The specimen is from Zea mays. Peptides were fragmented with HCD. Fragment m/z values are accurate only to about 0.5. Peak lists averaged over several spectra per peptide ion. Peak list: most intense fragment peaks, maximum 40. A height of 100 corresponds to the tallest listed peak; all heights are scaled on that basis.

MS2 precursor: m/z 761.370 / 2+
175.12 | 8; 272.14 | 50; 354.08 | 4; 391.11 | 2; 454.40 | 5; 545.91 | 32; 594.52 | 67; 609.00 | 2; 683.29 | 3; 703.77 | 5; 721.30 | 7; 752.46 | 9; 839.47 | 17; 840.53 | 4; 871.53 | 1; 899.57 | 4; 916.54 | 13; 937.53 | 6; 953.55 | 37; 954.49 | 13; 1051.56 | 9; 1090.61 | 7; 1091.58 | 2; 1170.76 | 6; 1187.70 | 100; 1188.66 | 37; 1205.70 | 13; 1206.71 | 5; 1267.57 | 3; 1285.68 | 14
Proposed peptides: {"HVPHNSGAGLLS(ph)PR": "99%"}
Modified residues: phosphorylation on S12
Chemical formula: C62H101N22O21P
Residues the ladder does not order: H1-V2, S6-S12
Marked peaks: y1 at 175.12, y2 at 272.14, y4-H3PO4 at 454.40, y11-H3PO4(2+) at 545.91, y12-H3PO4(2+) at 594.52, b9-H2O or y9-H3PO4 at 839.47, y9 at 937.53, y10-H3PO4 at 953.55, y10-H3PO4 M+1 at 954.49, y10 at 1051.56, y11-H3PO4 at 1090.61, y11-H3PO4 M+1 at 1091.58, y11-H2O at 1170.76, y12-H3PO4 at 1187.70, y11 at 1188.66, y12-H2O at 1267.57, y12 at 1285.68